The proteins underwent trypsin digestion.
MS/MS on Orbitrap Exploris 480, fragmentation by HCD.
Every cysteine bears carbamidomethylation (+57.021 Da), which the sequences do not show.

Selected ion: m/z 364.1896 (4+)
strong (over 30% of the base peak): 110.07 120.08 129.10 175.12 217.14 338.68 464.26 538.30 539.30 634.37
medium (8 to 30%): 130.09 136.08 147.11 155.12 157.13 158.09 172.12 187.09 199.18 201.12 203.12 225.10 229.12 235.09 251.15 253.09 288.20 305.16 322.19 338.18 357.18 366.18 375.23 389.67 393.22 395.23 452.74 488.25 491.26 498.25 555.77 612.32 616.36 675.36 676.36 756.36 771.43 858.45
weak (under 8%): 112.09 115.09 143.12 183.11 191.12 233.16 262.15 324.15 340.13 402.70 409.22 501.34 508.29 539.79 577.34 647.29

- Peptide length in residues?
  13 residues.

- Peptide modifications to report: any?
  No modifications to list.

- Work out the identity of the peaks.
  110.07 immonium H
112.09 immonium R-NH3
120.08 immonium F
158.09 y1-NH3
175.12 y1
203.12 a2
305.16 y2-NH3
322.19 y2
340.13 int(DHS)
366.18 int(LDH)
393.22 y3
464.26 y4
498.25 y9^2
555.77 y10^2
577.34 y5
612.32 y11^2
634.37 y6
771.43 y7
858.45 y8

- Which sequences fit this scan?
  VMLDHSHGLAAFR
Conf.: 99%

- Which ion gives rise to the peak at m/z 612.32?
  The ion observed at m/z 612.32 is y11^2. It represents the last 11 residues (LDHSHGLAAFR), charge 2+.

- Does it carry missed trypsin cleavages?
  Count: 0.

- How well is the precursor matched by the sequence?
  Computed m/z 364.1897, giving -0.2 ppm error.

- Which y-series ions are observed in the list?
  y1, y2, y3, y4, y5, y6, y7, y8, y9, y10 and y11.